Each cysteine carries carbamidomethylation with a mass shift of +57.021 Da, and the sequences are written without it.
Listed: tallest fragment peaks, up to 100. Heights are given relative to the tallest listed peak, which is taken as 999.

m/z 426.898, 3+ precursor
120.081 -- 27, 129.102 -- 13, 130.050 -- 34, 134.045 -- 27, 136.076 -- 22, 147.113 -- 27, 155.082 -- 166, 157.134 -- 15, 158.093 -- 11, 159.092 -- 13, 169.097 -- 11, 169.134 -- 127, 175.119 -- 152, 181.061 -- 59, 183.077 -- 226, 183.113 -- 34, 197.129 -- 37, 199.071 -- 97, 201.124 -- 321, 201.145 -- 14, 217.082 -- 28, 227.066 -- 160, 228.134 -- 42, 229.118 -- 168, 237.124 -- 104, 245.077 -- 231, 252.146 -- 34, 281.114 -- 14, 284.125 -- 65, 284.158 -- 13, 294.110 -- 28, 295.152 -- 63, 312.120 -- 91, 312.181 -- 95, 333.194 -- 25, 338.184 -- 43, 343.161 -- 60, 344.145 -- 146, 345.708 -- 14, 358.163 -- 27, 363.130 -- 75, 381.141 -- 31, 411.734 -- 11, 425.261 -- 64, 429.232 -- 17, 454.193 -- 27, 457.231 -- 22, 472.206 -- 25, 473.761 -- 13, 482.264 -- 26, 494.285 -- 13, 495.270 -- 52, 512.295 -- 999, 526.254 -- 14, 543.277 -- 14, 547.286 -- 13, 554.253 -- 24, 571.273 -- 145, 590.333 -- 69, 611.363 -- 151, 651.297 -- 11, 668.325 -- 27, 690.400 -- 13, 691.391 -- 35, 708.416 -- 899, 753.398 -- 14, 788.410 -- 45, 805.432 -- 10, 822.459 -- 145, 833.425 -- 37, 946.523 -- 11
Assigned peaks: 512.295 y4, 708.416 y6, 201.124 a2, 245.077 ED internal, 229.118 b2, 227.066 ED-H2O internal, 175.119 y1, 611.363 y5, 344.145 b3, 571.273 b5, 822.459 y7, 169.134 PV-CO internal, 312.181 y2, 425.261 y3, 295.152 y2-NH3, 343.161 DLN internal, 495.270 y4-NH3, 338.184 SIH internal, 228.134 LN internal, 197.129 PV internal, 691.391 y6-NH3, 217.082 ED-CO internal, 358.163 EDL internal, 668.325 b6, 472.206 EDLN internal, 457.231 b4, 429.232 a4, 543.277 a5, 345.708 y6-H2O++, 690.400 y6-H2O, 494.285 y4-H2O, 411.734 y7++, 158.093 y1-NH3, 651.297 b6-NH3, 805.432 y7-NH3
Candidate sequences:
1. VEDLNPVSIHR, probability 99%
Mods: none | Formula: C55H91N17O18 | Bond coverage: 9 of 10 | From protein: Vacuolar protein sorting-associated protein 13 (LOC113507727, A0A7E5X254) | Location: 1112-1122

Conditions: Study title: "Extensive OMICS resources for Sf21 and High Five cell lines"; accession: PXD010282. The study's record names Spodoptera frugiperda and Trichoplusia ni. Conditions of this sample: strain: High Five; material: cells; extract: tryptic peptides, high pH reversed-phase prefractionated; method: MaxQuant Andromeda peak list, HCD FTMS. Digest: trypsin. The software merged each recognised isotope cluster into one peak at charge 1.